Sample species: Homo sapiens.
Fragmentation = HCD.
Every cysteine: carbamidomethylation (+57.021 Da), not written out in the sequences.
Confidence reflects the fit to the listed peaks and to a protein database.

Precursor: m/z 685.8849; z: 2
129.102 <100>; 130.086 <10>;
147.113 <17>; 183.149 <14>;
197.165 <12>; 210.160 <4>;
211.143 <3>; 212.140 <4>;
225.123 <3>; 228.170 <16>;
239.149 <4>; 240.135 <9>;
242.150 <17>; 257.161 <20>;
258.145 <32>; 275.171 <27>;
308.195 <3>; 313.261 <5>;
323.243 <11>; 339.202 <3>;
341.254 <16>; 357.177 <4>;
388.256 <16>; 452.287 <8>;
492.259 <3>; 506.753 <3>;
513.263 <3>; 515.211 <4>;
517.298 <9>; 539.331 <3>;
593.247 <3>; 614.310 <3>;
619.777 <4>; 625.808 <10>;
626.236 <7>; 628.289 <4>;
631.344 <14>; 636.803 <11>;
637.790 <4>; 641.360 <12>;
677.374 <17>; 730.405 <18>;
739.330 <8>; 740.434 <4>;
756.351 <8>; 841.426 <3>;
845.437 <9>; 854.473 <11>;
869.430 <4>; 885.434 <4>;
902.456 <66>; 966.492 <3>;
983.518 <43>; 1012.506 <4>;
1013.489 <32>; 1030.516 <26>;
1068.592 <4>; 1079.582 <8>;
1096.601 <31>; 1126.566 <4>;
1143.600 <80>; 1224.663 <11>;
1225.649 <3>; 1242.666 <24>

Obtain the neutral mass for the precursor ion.
Using (m/z − 1.00728) × 2, the mass is 1369.755 Da.

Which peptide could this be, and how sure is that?
- KVLQGDVNEIQK: confident

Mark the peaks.
mz,ion
129.102,y1-H2O
130.086,y1-NH3
147.113,y1
210.160,b2-H2O
211.143,b2-NH3
228.170,b2
242.150,internal LQ
257.161,y2-H2O
258.145,y2-NH3
275.171,y2
313.261,a3
323.243,b3-H2O
341.254,b3
357.177,internal NEI
388.256,y3
452.287,b4-NH3
492.259,b9++
506.753,y9-H2O++
517.298,y4
614.310,y5-NH3
631.344,y5
641.360,b6
677.374,precursor-NH3++
730.405,y6
740.434,b7
845.437,y7
854.473,b8
885.434,y8-NH3
902.456,y8
966.492,b9-NH3
983.518,b9
1012.506,y9-H2O
1013.489,y9-NH3
1030.516,y9
1079.582,b10-NH3
1096.601,b10
1126.566,y10-NH3
1143.600,y10
1224.663,b11
1225.649,y11-NH3
1242.666,y11

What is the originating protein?
Beta-1,3-galactosyl-O-glycosyl-glycoprotein beta-1,6-N-acetylglucosaminyltransferase (GCNT1, Q02742), residues 61 to 72.